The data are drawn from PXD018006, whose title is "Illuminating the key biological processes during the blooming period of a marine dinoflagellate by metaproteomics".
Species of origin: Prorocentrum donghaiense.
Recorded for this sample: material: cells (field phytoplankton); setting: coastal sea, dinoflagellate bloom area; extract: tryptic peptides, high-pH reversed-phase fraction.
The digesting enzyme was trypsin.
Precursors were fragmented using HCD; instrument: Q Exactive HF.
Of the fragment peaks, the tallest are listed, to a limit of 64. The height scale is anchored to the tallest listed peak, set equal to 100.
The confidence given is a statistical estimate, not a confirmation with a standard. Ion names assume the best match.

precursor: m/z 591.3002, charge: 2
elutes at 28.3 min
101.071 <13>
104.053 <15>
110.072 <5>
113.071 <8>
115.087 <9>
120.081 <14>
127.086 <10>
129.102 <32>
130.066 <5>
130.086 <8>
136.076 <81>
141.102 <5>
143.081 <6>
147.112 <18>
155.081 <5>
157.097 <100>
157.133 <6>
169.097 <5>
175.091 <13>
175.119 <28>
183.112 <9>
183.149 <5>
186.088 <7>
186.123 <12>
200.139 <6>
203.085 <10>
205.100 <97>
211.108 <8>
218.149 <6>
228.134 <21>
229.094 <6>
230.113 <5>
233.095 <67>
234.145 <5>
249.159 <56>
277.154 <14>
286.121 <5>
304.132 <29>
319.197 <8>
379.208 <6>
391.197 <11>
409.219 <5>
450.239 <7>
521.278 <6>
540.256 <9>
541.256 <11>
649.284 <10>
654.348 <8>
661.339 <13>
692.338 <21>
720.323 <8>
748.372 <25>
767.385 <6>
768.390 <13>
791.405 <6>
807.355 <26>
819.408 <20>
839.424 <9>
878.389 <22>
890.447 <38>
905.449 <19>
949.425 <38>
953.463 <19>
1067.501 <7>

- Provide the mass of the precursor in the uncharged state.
  First m/z − 1.00728, then × 2: 1180.586 Da.

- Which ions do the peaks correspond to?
  Imm-M = 104.053, y1-H2O = 129.102, y1-NH3 = 130.086, Imm-Y = 136.076, y1 = 147.112, y2-H2O = 200.139, y2 = 218.149, a2 = 249.159, b2 = 277.154, int(AMT-H2O) = 286.121, int(AMT) = 304.132, y3 = 319.197, b3 = 391.197, y4 = 450.239, y5 = 521.278, y7 = 692.338, y8 = 791.405, y9 = 905.449

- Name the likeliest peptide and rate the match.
  YLNVGNAMTAK, probability 0.99

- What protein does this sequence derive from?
  Uncharacterized protein (PCOR1329_LOCUS12366, A0ABN9QQV0, Prorocentrum cordatum), residues 268 to 278.